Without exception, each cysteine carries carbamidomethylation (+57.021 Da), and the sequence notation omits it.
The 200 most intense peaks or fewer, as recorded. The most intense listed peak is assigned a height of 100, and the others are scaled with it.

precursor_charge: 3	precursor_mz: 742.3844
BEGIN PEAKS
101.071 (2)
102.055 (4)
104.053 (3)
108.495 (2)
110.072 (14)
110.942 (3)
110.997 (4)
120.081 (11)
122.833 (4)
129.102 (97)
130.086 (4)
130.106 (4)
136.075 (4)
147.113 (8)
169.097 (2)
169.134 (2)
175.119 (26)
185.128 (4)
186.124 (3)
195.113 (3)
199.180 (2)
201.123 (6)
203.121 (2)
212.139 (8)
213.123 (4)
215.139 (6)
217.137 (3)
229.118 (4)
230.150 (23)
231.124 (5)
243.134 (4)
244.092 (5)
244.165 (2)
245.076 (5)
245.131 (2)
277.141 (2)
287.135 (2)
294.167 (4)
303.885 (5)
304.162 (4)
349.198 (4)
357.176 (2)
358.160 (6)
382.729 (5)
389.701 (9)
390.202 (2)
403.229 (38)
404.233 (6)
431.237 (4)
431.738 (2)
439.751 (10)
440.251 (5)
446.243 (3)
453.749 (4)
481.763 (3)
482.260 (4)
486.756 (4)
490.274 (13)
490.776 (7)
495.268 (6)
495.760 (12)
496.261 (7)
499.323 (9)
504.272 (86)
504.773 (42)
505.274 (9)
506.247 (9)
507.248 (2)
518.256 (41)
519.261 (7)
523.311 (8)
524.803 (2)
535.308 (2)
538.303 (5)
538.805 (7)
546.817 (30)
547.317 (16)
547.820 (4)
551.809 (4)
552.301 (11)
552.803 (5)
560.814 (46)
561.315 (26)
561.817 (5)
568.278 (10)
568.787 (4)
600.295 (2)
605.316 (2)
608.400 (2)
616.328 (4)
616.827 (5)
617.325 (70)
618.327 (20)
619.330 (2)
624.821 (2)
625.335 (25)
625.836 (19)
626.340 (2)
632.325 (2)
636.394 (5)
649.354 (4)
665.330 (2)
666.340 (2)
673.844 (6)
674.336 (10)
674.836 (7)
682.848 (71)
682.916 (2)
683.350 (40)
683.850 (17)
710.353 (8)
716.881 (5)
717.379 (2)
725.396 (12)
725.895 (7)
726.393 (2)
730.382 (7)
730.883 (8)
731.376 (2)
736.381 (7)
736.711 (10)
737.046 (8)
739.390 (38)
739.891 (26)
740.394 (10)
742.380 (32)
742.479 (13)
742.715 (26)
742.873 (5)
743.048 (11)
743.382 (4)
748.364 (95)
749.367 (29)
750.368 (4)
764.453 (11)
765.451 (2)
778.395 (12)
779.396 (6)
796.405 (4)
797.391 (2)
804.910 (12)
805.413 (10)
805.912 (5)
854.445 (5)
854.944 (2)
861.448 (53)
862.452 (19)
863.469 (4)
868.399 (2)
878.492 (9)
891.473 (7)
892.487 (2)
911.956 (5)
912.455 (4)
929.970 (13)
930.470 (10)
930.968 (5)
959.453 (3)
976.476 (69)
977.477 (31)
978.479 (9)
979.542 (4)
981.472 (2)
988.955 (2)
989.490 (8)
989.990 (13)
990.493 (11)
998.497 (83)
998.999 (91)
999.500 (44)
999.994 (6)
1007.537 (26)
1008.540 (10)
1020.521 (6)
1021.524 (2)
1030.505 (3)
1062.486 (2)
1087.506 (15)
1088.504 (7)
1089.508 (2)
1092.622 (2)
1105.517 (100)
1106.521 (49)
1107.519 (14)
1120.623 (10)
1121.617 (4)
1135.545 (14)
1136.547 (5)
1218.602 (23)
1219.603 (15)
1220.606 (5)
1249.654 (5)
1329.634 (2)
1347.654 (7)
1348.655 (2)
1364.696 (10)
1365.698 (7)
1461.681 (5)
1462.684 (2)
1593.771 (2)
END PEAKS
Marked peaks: 175.119 = y1 +R, 304.162 = y2 +E, 403.229 = y3 +V, 518.256 = y4 +D, 617.325 = y5 +V, 748.364 = y6 +M, 861.448 = y7 +L, 976.476 = y8 +D, 1105.517 = y9 +E, 1218.602 = y10 +I, 1347.654 = y11 +E, 1461.681 = y12 +N, 929.970 = y15++ +RLQ, 998.497 = y16++ +H, 230.150 = b2 +TK, 523.311 = b4 +HR, 636.394 = b5 +L, 764.453 = b6 +Q, 382.729 = b6++, 878.492 = b7 +N, 439.751 = b7++, 1007.537 = b8 +E, 504.272 = b8++, 1120.623 = b9 +I, 560.814 = b9++, 1249.654 = b10 +E, 625.335 = b10++, 1364.696 = b11 +D, 682.848 = b11++, 739.390 = b12++ +L, 804.910 = b13++ +M, 854.445 = b14++ +V, 911.956 = b15++ +D, 287.135 = y2-NH3, 600.295 = y5-NH3, 959.453 = y8-NH3, 1087.506 = y9-H2O, 1329.634 = y11-H2O, 989.490 = y16-H2O++, 989.990 = y16-NH3++, 212.139 = b2-H2O, 213.123 = b2-NH3, 349.198 = b3-H2O, 431.237 = b7-NH3++, 495.268 = b8-H2O++, 495.760 = b8-NH3++, 551.809 = b9-H2O++, 552.301 = b9-NH3++, 616.328 = b10-H2O++, 616.827 = b10-NH3++, 673.844 = b11-H2O++, 730.382 = b12-H2O++, 730.883 = b12-NH3++, 796.405 = b13-NH3++, 608.400 = a5, 979.542 = a8, 1092.622 = a9, 736.381 = prec-H2O+++, 736.711 = prec-NH3+++, 742.380 = prec+++, 201.123 = int DL-CO, 215.139 = int EI-CO, 217.137 = int LM-CO, 229.118 = int DL, 243.134 = int EI, 244.092 = int NE, 245.076 = int ED, 245.131 = int LM, 294.167 = int HR, 357.176 = int NEI, 358.160 = int IED, 535.308 = int HRLQ, 101.071 = imm(Q), 102.055 = imm(E), 104.053 = imm(M), 110.072 = imm(H), 404.233 = y3 iso1, 431.738 = b7-NH3++ iso1, 440.251 = b7++ iso1, 496.261 = b8-NH3++ iso1, 504.773 = b8++ iso1, 505.274 = b8++ iso2, 519.261 = y4 iso1, 552.803 = b9-NH3++ iso1, 561.315 = b9++ iso1, 561.817 = b9++ iso2, 618.327 = y5 iso1, 619.330 = y5 iso2, 625.836 = b10++ iso1, 626.340 = b10++ iso2, 683.350 = b11++ iso1, 683.850 = b11++ iso2, 737.046 = prec-NH3+++ iso1, 739.891 = b12++ iso1, 740.394 = b12++ iso2, 742.715 = prec+++ iso1, 743.048 = prec+++ iso2, 743.382 = prec+++ iso3, 749.367 = y6 iso1, 750.368 = y6 iso2, 765.451 = b6 iso1, 805.413 = b13++ iso1, 805.912 = b13++ iso2, 854.944 = b14++ iso1, 862.452 = y7 iso1, 912.455 = b15++ iso1, 930.470 = y15++ iso1, 930.968 = y15++ iso2, 977.477 = y8 iso1, 978.479 = y8 iso2, 990.493 = y16-NH3++ iso1, 998.999 = y16++ iso1, 999.500 = y16++ iso2, 999.994 = y16++ iso3, 1008.540 = b8 iso1, 1088.504 = y9-H2O iso1, 1089.508 = y9-H2O iso2, 1106.521 = y9 iso1, 1107.519 = y9 iso2, 1121.617 = b9 iso1, 1219.603 = y10 iso1, 1220.606 = y10 iso2, 1348.655 = y11 iso1, 1365.698 = b11 iso1, 1462.684 = y12 iso1
Candidates, best first:
1. TKHRLQNEIEDLMVDVER: firm, 99%
PTMs: none
Precursor error: +2.0 ppm
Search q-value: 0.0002
Observed mass: 2224.131 Da
Order taken from the database: T1-K2

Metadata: The sample was obtained from Homo sapiens. Conditions of this sample: material: right atrium biopsy; clinical group: mitral valve regurgitation; fraction: 7. Proteolysis was carried out with trypsin. Instrument: Q Exactive, HCD.